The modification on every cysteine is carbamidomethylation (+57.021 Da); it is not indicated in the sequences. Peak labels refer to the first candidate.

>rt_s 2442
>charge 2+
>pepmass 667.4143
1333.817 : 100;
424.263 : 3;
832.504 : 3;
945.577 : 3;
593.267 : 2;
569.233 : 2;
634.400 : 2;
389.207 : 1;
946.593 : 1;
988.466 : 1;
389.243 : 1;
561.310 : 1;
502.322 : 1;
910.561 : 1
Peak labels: 389.243 -> y3, 502.322 -> y4, 910.561 -> y8, 424.263 -> b4, 634.400 -> b6, 832.504 -> b8, 945.577 -> b9, 1333.817 -> precursor
Putative peptide: RGPIPLPTLIEK
Match confidence: highly likely, 90%
Alternatives: none close
Modified residues: none
Monoisotopic mass: 1332.8129 Da
Matched intensity: 93%
Organism: Caulobacter vibrioides
Precursor neutral mass: 1332.814 Da
Termini: one end was not made by the enzyme

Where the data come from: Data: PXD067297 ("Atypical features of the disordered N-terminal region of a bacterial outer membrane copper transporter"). The sample material stems from Caulobacter vibrioides NA1000. The digestion used trypsin. Spectrometer: timsTOF Pro.